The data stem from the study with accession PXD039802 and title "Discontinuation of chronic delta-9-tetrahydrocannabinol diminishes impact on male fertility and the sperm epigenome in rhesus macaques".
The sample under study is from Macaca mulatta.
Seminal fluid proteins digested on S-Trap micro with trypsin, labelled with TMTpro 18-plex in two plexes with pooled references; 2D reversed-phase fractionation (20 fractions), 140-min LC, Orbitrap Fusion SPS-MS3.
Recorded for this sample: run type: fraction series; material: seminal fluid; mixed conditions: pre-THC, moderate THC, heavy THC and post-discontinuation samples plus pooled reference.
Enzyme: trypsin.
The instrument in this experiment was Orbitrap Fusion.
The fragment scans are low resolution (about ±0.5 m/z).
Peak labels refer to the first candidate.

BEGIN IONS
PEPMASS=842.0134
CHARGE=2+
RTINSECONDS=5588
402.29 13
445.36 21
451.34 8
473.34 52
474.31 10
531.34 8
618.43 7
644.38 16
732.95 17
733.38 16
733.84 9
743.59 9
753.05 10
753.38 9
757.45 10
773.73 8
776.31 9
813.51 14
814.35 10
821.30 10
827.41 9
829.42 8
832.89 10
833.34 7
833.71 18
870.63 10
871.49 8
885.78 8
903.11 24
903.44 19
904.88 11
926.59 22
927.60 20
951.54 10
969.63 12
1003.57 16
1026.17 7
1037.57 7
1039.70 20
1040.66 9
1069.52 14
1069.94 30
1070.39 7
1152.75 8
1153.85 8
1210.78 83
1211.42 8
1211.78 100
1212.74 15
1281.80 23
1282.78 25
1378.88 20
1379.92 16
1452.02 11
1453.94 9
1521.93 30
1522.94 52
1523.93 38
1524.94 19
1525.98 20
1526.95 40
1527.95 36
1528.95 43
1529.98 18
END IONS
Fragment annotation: 531.34 y4+, 644.38 y5+ +L, 757.45 y6+ +L, 870.63 y7+ +I, 969.63 y8+ +V, 1210.78 y11+ +PGS, 473.34 b2+ +[TMTpro]-PA, 813.51 b6+, 926.59 b7+ +I, 1039.70 b8+ +L, 1152.75 b9+ +L, 1378.88 b11-NH3+, 445.36 a2+, 402.29 y3+ or b1+, 1281.80 y12+ or b10+, 832.89 precursor-H2O++, 474.31 b2+ iso1, 1040.66 b8+ iso1, 1379.92 b11-NH3+ iso1
Possible sequences:
- [TMTpro]-PAPGSVILLENLR (secure, 99%)
PTMs: a TMTpro tag on the N-terminus | Theoretical neutral mass: 1682.0051 Da | Bond coverage: 6 of 12 | Precursor neutral mass: 1682.012 Da | Specificity: one end was not made by the enzyme | Order not shown by the fragments: P1-A2, P3-S5, E10-R13